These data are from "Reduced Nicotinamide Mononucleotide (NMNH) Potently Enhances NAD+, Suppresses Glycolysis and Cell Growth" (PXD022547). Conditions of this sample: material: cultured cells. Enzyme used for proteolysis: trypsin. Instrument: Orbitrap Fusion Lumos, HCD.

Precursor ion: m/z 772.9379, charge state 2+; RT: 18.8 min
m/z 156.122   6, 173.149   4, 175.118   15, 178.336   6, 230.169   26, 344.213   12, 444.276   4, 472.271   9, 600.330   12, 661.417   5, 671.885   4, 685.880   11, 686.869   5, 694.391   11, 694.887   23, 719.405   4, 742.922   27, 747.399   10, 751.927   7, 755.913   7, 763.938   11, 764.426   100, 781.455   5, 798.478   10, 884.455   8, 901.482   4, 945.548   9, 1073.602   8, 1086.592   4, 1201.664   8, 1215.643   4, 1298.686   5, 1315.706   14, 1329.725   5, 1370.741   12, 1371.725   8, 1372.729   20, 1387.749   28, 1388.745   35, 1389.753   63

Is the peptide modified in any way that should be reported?
Yes, this peptide carries a TMT 6/10/11-plex tag on the N-terminus and a TMT 6/10/11-plex tag on K6.

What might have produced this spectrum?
{"[TMT6plex]-NQQFHK[TMT6plex]ER": 0.99}

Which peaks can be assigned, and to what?
- 175.12: y1
- 230.17: cleaved tag
- 344.21: b1
- 444.28: a2
- 472.27: b2
- 600.33: b3
- 661.42: y3
- 685.88: b7(2+)
- 719.41: a4
- 747.40: b4
- 763.94: precursor-H2O(2+)
- 764.43: precursor-NH3(2+)
- 781.46: y4-NH3
- 798.48: y4
- 884.46: b5
- 945.55: y5
- 1073.60: y6
- 1201.66: y7

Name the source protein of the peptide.
Non-POU domain-containing octamer-binding protein (NONO, Q15233), residues 244 to 251.

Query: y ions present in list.
y1, y3, y4, y5, y6 and y7.